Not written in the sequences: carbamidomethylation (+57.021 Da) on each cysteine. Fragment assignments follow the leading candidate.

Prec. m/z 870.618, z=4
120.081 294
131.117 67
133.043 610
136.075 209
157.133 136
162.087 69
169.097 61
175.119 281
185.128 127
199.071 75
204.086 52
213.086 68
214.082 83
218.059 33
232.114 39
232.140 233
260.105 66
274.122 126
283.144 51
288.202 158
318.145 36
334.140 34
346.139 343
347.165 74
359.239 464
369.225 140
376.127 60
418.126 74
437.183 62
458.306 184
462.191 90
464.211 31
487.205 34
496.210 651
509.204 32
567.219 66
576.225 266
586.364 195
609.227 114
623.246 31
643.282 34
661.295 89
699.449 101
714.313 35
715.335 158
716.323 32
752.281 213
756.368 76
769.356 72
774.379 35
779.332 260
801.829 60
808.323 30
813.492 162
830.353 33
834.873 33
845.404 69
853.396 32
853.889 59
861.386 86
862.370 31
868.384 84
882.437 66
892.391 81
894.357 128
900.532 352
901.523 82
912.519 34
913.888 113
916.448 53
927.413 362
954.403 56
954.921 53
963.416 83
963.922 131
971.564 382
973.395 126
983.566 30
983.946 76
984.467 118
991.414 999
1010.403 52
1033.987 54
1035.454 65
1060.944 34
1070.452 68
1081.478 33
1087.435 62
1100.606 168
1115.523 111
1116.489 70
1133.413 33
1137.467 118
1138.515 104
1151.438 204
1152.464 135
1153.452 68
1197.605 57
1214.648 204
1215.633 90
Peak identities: 175.119 (y1) | 232.140 (y2) | 347.165 (y3) | 462.191 (y4) | 609.227 (y5) | 779.332 (y7) | 894.357 (y8) | 991.414 (y9) | 496.210 (y9++) | 1151.438 (y10) | 576.225 (y10++) | 185.128 (b2) | 661.295 (b6) | 774.379 (b7) | 845.404 (b8) | 916.448 (b9) | 769.356 (b14++) | 913.888 (b16++) | 963.416 (b17++) | 1035.454 (b19++) | 715.335 (y7-CH4SO) | 927.413 (y9-CH4SO) | 973.395 (y9-H2O) | 464.211 (y9-CH4SO++) | 487.205 (y9-H2O++) | 1087.435 (y10-CH4SO) | 567.219 (y10-H2O++) | 643.282 (b6-H2O) | 756.368 (b7-H2O) | 954.921 (b17-NH3++) | 157.133 (a2) | 318.145 (internal GLM[Oxidation]) | 376.127 (internal SCQ) | 133.043 (imm C(cam)) | 136.075 (imm Y) | 963.922 (b17++ M+1)
Proposed sequence: ALSCQTLAAGYYHTECVSGCVCPDGLM[Oxidation]DDGR (prob. 99%)
Modified residues: oxidation on M27
Formula: C141H219N41O52S5
Bonds covered: 18 of 30
From protein: Mucin-2 (MUC2, Q02817)
Position in protein: 781-811
Species: Homo sapiens

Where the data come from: Source organism: Homo sapiens. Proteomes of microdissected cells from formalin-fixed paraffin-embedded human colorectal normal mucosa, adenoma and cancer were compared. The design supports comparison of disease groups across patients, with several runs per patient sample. Sample conditions: material: colorectal tissue, microdissected cells (FFPE); clinical group: normal mucosa. The enzyme used for digestion was trypsin. Which fragmentation method? HCD.